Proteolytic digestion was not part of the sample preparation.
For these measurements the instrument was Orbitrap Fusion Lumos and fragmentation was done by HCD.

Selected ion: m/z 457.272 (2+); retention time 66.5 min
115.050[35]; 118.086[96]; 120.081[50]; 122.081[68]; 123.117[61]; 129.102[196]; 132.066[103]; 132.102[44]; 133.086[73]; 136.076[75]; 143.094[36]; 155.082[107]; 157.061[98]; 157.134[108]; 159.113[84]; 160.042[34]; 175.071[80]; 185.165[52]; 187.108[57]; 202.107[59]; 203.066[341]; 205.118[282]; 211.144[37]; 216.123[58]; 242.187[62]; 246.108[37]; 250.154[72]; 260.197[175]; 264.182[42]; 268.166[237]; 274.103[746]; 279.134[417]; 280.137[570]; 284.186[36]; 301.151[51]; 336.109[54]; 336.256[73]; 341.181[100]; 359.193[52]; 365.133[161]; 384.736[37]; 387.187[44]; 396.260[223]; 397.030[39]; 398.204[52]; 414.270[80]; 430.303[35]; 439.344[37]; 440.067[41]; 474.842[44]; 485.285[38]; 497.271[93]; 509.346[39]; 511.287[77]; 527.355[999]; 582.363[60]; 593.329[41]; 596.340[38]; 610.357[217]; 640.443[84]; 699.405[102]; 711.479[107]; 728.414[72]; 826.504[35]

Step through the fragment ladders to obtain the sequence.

Since the precursor at m/z 457.272 has charge 2+, its neutral mass is 912.529 Da.

y series, read from the C-terminus, beginning at water plus a proton (19.018):
y1 132.102: +113.084 = L/I
y2 260.197: +128.095 = K
y4 430.303: +170.106 = tentatively A + V, or G + L/I, order unknown
y5 527.355: +97.052 = P
y6 640.443: +113.088 = L/I
y7 711.479: +71.036 = A
y8 826.504: +115.025 = D
Intact peptide (MH+) less the final y ion: 87.03 = S

b ions, from the N-terminus, starting at a proton (1.007):
b2 203.066: +202.059 = tentatively A + M, or C + V, or D + S, order unknown
b3 274.103: +71.037 = A
b4 387.187: +113.084 = L/I

Result: SDALP[gap 170.106]KL, incomplete where a mass is shown. Each L may be isoleucine.

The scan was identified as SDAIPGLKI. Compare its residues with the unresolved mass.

Gap 170.106 -> GL (170.106)
Total: 912.528 Da calculated, 912.529 Da from the precursor.

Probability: 99%
Ions assigned: y5 at 527.355, b3 at 274.103, b2 at 203.066, internal-IPG at 268.166, internal-PGLK at 396.260, y2 at 260.197, y7 at 711.479, y6 at 640.443, a2 at 175.071, y2-H2O at 242.187, a4 at 359.193, b4 at 387.187, y1 at 132.102, y5++ at 264.182, a3 at 246.108, y4 at 430.303, y8 at 826.504